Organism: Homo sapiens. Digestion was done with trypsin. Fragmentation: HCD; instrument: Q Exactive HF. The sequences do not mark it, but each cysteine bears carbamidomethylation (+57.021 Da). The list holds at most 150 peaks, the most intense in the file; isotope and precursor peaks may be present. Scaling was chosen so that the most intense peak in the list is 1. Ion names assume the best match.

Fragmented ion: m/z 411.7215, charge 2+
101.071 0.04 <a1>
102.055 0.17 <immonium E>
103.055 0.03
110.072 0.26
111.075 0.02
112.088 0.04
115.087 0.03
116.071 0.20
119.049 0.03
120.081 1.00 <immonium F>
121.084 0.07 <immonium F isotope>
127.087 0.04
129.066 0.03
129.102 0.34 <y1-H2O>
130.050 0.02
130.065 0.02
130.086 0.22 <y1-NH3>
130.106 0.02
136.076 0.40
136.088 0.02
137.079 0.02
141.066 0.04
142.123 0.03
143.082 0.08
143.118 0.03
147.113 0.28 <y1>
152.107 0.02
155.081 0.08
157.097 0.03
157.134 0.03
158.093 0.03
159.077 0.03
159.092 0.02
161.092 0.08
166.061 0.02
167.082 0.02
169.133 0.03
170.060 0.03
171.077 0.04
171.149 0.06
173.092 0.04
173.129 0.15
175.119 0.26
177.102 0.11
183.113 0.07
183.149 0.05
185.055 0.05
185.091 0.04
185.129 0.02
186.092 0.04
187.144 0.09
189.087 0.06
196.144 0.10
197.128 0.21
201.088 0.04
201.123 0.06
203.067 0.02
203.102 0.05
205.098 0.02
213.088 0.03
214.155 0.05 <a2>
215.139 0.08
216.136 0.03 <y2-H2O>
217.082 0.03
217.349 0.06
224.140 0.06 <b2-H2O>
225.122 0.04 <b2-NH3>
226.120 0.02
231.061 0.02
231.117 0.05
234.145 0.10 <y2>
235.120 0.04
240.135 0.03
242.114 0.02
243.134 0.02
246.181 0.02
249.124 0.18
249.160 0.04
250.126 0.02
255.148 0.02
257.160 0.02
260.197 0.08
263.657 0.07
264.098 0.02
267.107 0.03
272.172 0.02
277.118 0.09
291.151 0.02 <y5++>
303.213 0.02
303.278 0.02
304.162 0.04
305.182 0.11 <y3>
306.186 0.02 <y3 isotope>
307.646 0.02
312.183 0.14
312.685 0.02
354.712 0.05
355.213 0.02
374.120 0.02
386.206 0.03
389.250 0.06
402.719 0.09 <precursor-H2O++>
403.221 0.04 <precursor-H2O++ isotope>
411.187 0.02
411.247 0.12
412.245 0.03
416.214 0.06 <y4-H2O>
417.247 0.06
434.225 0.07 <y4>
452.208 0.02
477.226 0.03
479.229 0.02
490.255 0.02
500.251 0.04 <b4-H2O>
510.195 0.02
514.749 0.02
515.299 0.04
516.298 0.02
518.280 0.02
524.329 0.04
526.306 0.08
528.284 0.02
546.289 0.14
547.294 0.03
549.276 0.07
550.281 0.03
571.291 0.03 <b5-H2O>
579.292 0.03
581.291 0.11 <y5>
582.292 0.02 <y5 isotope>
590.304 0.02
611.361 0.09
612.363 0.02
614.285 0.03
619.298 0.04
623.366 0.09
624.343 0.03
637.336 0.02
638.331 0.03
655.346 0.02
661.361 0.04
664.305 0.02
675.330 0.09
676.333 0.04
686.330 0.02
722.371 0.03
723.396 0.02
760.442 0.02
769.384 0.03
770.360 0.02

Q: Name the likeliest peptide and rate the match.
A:
1) QLFEASK (confidence 0.98)

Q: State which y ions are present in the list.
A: y1, y2, y3, y4 and y5.